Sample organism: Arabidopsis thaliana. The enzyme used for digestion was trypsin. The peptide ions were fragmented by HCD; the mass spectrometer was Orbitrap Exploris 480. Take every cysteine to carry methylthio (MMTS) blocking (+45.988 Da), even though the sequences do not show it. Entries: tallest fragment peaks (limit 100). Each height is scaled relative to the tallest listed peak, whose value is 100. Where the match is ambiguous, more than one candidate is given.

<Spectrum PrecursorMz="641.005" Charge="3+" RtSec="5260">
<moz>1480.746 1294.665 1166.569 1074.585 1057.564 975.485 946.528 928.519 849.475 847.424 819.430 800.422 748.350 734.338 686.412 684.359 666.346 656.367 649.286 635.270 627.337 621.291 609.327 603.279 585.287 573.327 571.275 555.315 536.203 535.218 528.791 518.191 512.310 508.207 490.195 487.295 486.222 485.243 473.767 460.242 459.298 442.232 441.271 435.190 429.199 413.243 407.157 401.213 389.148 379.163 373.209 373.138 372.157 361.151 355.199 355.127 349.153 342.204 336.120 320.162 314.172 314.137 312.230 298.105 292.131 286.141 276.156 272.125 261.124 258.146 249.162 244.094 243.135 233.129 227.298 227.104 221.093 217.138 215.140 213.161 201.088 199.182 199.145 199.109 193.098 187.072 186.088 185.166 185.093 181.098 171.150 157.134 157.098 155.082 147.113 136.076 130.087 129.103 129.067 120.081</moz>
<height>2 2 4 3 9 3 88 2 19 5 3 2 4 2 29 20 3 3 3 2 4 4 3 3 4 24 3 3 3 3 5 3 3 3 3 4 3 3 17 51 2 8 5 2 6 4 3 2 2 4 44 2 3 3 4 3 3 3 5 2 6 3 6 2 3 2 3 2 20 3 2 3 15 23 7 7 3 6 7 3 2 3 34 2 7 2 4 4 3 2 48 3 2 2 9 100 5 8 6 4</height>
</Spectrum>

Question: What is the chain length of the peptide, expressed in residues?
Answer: Peptide length = 17 residues.

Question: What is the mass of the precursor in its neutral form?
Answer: The calculation (m/z − 1.00728) × 3 returns 1919.993 Da.

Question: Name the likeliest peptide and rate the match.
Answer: VVLEADGYQPYLISPEK
Reliability: secure

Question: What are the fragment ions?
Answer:
m/z 147.113: y1
m/z 276.156: y2
m/z 373.209: y3
m/z 460.242: y4
m/z 573.327: y5
m/z 686.412: y6
m/z 849.475: y7
m/z 946.528: y8
m/z 473.767: y8++
m/z 1074.585: y9
m/z 1294.665: y11
m/z 1480.746: y13
m/z 199.145: b2
m/z 312.230: b3
m/z 441.271: b4
m/z 512.310: b5
m/z 627.337: b6
m/z 684.359: b7
m/z 847.424: b8
m/z 975.485: b9
m/z 129.103: y1-H2O
m/z 130.087: y1-NH3
m/z 258.146: y2-H2O
m/z 355.199: y3-H2O
m/z 442.232: y4-H2O
m/z 555.315: y5-H2O
m/z 928.519: y8-H2O
m/z 1057.564: y9-NH3
m/z 528.791: y9-H2O++
m/z 609.327: b6-H2O
m/z 666.346: b7-H2O
m/z 171.150: a2
m/z 656.367: a7
m/z 819.430: a8
m/z 157.098: internal SP-CO
m/z 185.093: internal SP
m/z 185.166: internal VL-CO
m/z 187.072: internal AD
m/z 193.098: internal GY-CO
m/z 199.109: internal PE-CO
m/z 201.088: internal EA
m/z 213.161: internal VL
m/z 215.140: internal LE-CO
m/z 221.093: internal GY
m/z 227.104: internal PE
m/z 233.129: internal PY-CO
m/z 243.135: internal LE
m/z 244.094: internal ADG
m/z 261.124: internal PY
m/z 292.131: internal YQ
m/z 314.137: internal SPE
m/z 314.172: internal LEA
m/z 336.120: internal DGY
m/z 342.204: internal VLE
m/z 349.153: internal GYQ
m/z 373.138: internal EADG
m/z 407.157: internal ADGY
m/z 413.243: internal VLEA
m/z 429.199: internal LEAD
m/z 487.295: internal PYLI
m/z 136.076: imm Y

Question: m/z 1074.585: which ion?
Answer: What appears at m/z 1074.585 is y9, namely the last 9 residues (QPYLISPEK), charge 1+.

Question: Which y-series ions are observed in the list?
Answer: y1, y2, y3, y4, y5, y6, y7, y8, y9, y11 and y13.